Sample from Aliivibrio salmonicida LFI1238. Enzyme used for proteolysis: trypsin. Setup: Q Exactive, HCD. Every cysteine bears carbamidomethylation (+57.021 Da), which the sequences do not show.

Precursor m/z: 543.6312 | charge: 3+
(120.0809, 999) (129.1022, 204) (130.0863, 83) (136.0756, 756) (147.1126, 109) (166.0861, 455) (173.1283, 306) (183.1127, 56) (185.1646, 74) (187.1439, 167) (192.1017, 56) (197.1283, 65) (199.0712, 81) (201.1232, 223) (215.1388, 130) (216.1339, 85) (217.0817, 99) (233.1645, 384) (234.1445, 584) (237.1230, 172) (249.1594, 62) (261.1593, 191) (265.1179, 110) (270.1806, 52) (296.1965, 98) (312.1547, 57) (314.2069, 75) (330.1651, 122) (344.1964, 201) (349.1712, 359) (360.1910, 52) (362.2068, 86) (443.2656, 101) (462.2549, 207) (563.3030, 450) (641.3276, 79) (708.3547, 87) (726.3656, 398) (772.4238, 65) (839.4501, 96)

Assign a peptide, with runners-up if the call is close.
FLTVLSELYTIDSK (0.99)

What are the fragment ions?
120.0809 (F immonium) | 129.1022 (y1-H2O) | 130.0863 (y1-NH3) | 136.0756 (Y immonium) | 147.1126 (y1) | 166.0861 (y3-H2O²⁺) | 173.1283 (internal TV-CO) | 183.1127 (internal TV-H2O) | 187.1439 (internal LT-CO) | 197.1283 (internal LT-H2O) | 199.0712 (internal SE-H2O) | 201.1232 (internal TV) | 215.1388 (internal LT) | 216.1339 (y2-H2O) | 217.0817 (internal SE) | 233.1645 (a2) | 234.1445 (y2) | 237.1230 (internal YT-CO) | 261.1593 (b2) | 265.1179 (internal YT) | 296.1965 (internal LTV-H2O) | 312.1547 (internal LSE-H2O) | 314.2069 (internal LTV) | 330.1651 (internal LSE) | 344.1964 (b3-H2O) | 349.1712 (y3) | 362.2068 (b3) | 443.2656 (b4-H2O) | 462.2549 (y4) | 563.3030 (y5) | 708.3547 (y6-H2O) | 726.3656 (y6) | 772.4238 (b7-H2O) | 839.4501 (y7)

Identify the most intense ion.
For m/z 120.0809, the assignment is F immonium: the immonium ion of phenylalanine.